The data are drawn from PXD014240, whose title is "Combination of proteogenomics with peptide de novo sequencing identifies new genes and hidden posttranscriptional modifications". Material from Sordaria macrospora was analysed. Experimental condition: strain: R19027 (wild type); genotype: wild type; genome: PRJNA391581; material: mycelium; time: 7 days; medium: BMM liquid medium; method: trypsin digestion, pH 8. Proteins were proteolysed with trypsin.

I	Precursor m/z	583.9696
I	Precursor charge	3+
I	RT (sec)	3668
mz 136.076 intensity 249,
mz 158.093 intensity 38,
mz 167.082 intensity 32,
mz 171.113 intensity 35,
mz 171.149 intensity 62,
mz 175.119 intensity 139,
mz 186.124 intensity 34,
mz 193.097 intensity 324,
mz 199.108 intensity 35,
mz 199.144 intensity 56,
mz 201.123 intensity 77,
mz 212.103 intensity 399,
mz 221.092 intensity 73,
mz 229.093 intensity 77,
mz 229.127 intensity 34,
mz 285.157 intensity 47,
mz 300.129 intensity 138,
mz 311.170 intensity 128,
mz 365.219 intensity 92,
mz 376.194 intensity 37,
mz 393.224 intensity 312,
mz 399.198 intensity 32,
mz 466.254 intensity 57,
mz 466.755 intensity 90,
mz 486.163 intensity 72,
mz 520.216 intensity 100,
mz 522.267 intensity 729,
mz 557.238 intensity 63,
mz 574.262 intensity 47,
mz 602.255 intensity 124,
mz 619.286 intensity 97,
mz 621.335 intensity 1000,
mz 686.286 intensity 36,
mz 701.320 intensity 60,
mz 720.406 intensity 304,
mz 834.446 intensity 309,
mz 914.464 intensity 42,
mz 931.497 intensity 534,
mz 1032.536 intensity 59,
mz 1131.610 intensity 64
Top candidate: GYNNAVVTPNVVEFAR (very strong, 99%)
Modifications: none | Mass error: +1.4 ppm | Bond coverage: 11 of 15 | Source protein: ATP-dependent (S)-NAD(P)H-hydrate dehydratase (SMACR_05960, A0A8S8ZX70) | Species: Sordaria macrospora | Observed mass: 1748.887 Da | Order not fixed by the main ion series: G1-Y2, N3-A5, F14-A15
Fragment ions:
136.076,imm(Y)
158.093,y(1)-NH3
171.113,int(AV)
171.149,int(VV-CO)
175.119,y(1)
193.097,a(2)
199.108,int(TP)
199.144,int(VV)
201.123,int(VT)
212.103,int(PN)
221.092,b(2)
229.093,int(NN)
229.127,y(2)-NH3
285.157,int(NAV)
300.129,int(NNA)
311.170,y(5)(2+)
376.194,y(3)-NH3
393.224,y(3)
399.198,int(NNAV)
466.254,y(8)(2+)
520.216,b(5)
522.267,y(4)
602.255,b(6)-NH3
619.286,b(6)
621.335,y(5)
701.320,b(7)-NH3
720.406,y(6)
834.446,y(7)
914.464,y(8)-NH3
931.497,y(8)
1032.536,y(9)
1131.610,y(10)